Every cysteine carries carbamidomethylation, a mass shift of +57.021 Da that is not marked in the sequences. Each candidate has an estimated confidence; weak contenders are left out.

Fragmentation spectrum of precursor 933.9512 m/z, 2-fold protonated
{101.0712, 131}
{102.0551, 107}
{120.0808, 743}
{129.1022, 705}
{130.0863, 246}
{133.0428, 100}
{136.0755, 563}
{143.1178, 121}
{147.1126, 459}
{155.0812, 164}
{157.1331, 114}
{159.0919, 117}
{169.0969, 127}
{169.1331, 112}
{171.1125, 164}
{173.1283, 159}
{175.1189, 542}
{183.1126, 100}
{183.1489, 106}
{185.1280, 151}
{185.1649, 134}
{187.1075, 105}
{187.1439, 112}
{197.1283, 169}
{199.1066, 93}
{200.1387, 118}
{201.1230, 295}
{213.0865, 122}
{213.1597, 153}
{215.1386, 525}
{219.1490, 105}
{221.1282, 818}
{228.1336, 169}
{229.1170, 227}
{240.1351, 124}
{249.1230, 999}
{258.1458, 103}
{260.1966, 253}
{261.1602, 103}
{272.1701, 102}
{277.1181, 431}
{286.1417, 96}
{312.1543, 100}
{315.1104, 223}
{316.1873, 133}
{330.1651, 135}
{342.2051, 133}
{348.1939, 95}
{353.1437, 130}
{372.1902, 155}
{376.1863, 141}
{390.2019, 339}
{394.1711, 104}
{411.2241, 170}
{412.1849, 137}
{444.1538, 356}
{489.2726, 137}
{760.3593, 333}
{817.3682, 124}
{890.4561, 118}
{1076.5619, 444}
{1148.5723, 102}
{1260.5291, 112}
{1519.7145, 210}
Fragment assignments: 102.0551 imm E | 120.0808 imm F | 129.1022 y1-H2O | 130.0863 y1-NH3 | 133.0428 imm C(cam) | 147.1126 y1 | 221.1282 a2 | 249.1230 b2 | 260.1966 y2 | 286.1417 internal LGN(deam) | 315.1104 internal PGC | 348.1939 b3 | 444.1538 internal PGCQ(deam) | 760.3593 y14++ | 1076.5619 y10 | 1519.7145 y14
Ranking:
#1 TFVPGCQ(deam)PGEFTLGN(deam)IK [weak, 60%]

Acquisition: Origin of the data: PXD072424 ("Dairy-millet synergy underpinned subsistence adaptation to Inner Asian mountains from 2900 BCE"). Origin (species): Homo sapiens. Sample conditions: material: dental calculus; extract: EDTA demineralization, FASP tryptic digest. Proteolysis was carried out with trypsin. Mass spectrometer used: Q Exactive HF.